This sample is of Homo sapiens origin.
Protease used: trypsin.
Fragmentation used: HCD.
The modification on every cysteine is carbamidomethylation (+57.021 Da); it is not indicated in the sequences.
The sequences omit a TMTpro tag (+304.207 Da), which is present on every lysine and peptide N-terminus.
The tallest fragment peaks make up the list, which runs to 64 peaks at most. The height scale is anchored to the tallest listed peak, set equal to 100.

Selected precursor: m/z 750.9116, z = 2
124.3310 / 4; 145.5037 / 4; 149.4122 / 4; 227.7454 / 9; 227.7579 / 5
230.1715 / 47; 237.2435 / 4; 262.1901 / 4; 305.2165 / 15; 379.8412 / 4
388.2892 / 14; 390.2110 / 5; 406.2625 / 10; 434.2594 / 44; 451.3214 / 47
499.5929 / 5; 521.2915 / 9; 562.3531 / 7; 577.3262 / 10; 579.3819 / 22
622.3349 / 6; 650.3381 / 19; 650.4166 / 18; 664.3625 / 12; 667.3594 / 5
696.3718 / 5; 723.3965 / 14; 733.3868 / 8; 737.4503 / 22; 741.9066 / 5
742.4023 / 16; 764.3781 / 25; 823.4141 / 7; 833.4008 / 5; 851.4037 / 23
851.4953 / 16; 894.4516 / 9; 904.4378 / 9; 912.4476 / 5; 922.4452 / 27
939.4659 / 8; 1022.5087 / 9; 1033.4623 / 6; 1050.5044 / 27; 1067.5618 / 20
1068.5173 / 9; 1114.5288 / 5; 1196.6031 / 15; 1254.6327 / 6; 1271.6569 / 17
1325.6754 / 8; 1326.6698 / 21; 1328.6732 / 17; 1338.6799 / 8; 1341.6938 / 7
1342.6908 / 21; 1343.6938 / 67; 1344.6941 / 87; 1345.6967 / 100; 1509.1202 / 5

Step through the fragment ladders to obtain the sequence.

Precursor record: m/z 750.9116 | charge 2+ | neutral mass 1499.809 Da.

y ladder as read from the C-terminus, with water plus a proton (19.018) as the base:
y1 451.3214: +432.3036 = K(+304.21)
y2 579.3819: +128.0605 = Q
y3 650.4166: +71.0347 = A
y4 737.4503: +87.0337 = S
y5 851.4953: +114.0450 = N
y7 1067.5618: +216.0665 = a gap consistent with D + T, or E + S
Last y ion to whole peptide (MH+): 433.25 = E with the terminal +304.21

b-ion ladder, read starting at the N-terminus, from a single proton (1.007):
b1 434.2594: +433.2521 = E with the terminal +304.21
b2 521.2915: +87.0321 = S
b3 650.3381: +129.0466 = E
b4 764.3781: +114.0400 = N
b5 851.4037: +87.0256 = S
b6 922.4452: +71.0415 = A
b7 1050.5044: +128.0592 = Q
Subtract the last b ion from the whole peptide (MH+, less water): 432.30 = K(+304.21)

ESENSAQK, calculated mass 1499.808 Da, is the peptide that was matched.

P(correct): 0.99
Assignments: 305.2165 cleaved tag | 406.2625 a1 | 434.2594 b1 | 451.3214 y1 | 521.2915 b2 | 562.3531 y2-NH3 | 579.3819 y2 | 622.3349 a3 | 650.3381 b3 | 650.4166 y3 | 737.4503 y4 | 741.9066 precursor-H2O++ | 742.4023 precursor-NH3++ | 764.3781 b4 | 823.4141 a5 | 833.4008 b5-H2O | 851.4037 b5 | 851.4953 y5 | 894.4516 a6 | 904.4378 b6-H2O | 922.4452 b6 | 1022.5087 a7 | 1050.5044 b7 | 1067.5618 y7